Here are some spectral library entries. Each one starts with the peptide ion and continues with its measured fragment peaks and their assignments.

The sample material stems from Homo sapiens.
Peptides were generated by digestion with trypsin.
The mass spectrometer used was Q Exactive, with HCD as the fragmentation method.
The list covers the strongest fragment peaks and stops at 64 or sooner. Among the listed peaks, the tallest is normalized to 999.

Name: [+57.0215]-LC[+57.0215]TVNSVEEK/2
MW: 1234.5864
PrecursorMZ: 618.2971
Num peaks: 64
110.071 19
126.091 18
129.102 52 y1-H2O
130.086 36 y1-NH3
133.043 49 C(cam) immonium
143.117 999 a1
145.043 22
147.113 52 y1
173.128 26 internal-TV-CO
174.087 15 internal-NS-CO
184.072 14 internal-NS-H2O
188.139 138
195.076 11
201.123 34 internal-TV
202.082 24 internal-NS
225.826 29
225.856 17
229.118 12 internal-VE
234.091 15
240.133 34
244.074 25
257.095 22
258.124 27
258.149 15
259.091 19 internal-EE
276.154 52 y2
283.138 21 internal-VNS-H2O
296.160 16
301.149 31 internal-VNS
303.146 75 a2
331.142 114 b2
341.183 22
343.138 16
367.170 11
369.167 12
384.182 12
387.186 60 y3-H2O
402.198 11 internal-TVNS
405.196 44 y3
414.177 17 b3-H2O
432.187 24 b3
470.707 21
486.240 12
504.263 21 y4
513.250 24 b4-H2O
531.250 17 b4
533.247 12 y9^2
541.270 16
563.785 61
566.797 41
591.296 40 y5
595.789 46
599.294 11
609.294 67 parent-H2O^2
666.317 11
688.319 12 y6-NH3
705.340 121 y6
714.317 17 b6-H2O
804.401 77 y7
905.454 314 y8
956.452 22
1065.481 156 y9
1067.480 30
1077.495 13
Assignment confidence: good, 85%